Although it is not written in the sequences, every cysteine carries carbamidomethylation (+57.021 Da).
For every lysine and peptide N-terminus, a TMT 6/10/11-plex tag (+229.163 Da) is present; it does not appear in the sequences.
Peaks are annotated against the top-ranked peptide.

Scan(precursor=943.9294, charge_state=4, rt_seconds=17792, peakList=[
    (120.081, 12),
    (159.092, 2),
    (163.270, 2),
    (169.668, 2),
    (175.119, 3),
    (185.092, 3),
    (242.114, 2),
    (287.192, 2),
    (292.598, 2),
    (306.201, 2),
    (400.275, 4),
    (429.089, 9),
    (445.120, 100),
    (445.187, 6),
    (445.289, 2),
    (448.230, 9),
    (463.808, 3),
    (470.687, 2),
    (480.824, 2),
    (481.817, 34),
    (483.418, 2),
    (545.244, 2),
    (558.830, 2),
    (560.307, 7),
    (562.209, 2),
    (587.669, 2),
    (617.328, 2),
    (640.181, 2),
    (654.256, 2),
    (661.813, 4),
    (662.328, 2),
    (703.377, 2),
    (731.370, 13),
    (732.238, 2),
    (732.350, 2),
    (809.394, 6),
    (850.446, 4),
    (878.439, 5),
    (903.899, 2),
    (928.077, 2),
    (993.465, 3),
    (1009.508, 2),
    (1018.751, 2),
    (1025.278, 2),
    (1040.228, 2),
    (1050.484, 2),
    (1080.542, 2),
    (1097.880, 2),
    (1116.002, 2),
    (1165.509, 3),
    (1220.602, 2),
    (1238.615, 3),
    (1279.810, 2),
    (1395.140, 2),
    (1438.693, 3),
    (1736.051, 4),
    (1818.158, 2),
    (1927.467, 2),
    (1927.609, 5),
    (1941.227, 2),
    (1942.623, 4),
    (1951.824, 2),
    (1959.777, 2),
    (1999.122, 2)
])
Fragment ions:
* 175.119 = y1
* 448.230 = y3
* 662.328 = y5
* 809.394 = y6
* 1009.508 = y8
* 1080.542 = y9
* 1238.615 = y11
* 1438.693 = y13
* 287.192 = b1
* 400.275 = b2
* 560.307 = b3
* 617.328 = b4
* 731.370 = b5
* 878.439 = b6
* 993.465 = b7
* 1050.484 = b8
* 1165.509 = b9
* 545.244 = y4-H2O
* 1220.602 = y11-H2O
* 703.377 = a5
* 850.446 = a6
* 445.187 = LCGN internal
* 120.081 = imm F
* 159.092 = imm W
ID: GLCGNFN(deam)GDTTDDFTTSMGIAEGTASLFVDSWR (confidence 0.99)
PTMs: deamidation on N7
Monoisotopic mass: 3771.6872 Da
Precursor error: +0.4 ppm
Backbone bonds with an ion: 17 of 32
Source protein: Mucin-6 (MUC6, Q6W4X9)
Location: 531-563
Protein's organism: Homo sapiens
Measured neutral mass: 3771.688 Da

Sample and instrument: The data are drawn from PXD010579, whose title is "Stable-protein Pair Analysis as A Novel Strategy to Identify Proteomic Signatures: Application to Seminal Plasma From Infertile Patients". Species sampled: Homo sapiens. Proteins were subjected to digestion with trypsin. Mass spectrometer: LTQ Orbitrap Velos. Fragmentation method: HCD.